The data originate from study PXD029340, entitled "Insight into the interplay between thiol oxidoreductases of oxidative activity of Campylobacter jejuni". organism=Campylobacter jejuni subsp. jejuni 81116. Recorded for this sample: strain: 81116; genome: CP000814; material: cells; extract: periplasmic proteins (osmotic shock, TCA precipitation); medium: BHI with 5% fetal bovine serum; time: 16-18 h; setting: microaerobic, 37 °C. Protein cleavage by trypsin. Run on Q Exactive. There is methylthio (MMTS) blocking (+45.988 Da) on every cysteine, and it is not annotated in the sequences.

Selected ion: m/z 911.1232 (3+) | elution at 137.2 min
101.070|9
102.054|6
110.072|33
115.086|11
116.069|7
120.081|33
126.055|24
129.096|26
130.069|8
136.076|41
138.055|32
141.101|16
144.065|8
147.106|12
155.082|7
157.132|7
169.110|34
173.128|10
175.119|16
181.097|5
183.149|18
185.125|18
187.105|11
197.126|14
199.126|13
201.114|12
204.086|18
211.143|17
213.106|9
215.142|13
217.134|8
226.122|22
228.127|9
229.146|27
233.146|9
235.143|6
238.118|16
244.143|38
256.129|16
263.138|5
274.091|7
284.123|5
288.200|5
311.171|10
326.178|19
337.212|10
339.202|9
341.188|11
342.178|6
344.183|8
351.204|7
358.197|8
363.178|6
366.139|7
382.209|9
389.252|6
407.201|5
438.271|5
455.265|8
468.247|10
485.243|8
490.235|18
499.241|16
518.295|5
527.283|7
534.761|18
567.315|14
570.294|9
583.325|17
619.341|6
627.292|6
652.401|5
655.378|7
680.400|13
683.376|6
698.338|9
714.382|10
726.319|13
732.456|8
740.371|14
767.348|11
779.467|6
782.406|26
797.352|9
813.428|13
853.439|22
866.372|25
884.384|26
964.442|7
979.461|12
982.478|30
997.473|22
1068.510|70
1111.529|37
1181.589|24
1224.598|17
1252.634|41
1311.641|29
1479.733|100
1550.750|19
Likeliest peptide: APTHGDFASIAIAPASLEEAYTETIR [very high, 99%]
Calculated monoisotopic mass: 2730.3501 Da; Precursor error: -0.8 ppm; Observed mass: 2730.348 Da
Assignments: 1479.733 y13, 1068.510 b11, 136.076 imm. Y, 1252.634 b13, 1111.529 y9, 120.081 imm. F, 110.072 imm. H, 982.478 y8, 1311.641 y11, 782.406 y6, 884.384 b9, 866.372 b9-H2O, 1181.589 b12, 853.439 y7, 997.473 b10, 1550.750 y14, 490.235 b10-H2O++, 534.761 b11++, 1224.598 y10, 175.119 y1, 141.101 a2, 256.129 internal PAS, 238.118 internal PAS-H2O, 499.241 b10++, 740.371 y13++, 726.319 b7, 979.461 b10-H2O, 797.352 b8, 344.183 internal ETI, 102.054 imm. E, 619.341 y5, 389.252 y3, 288.200 y2, 407.201 b4, 518.295 y4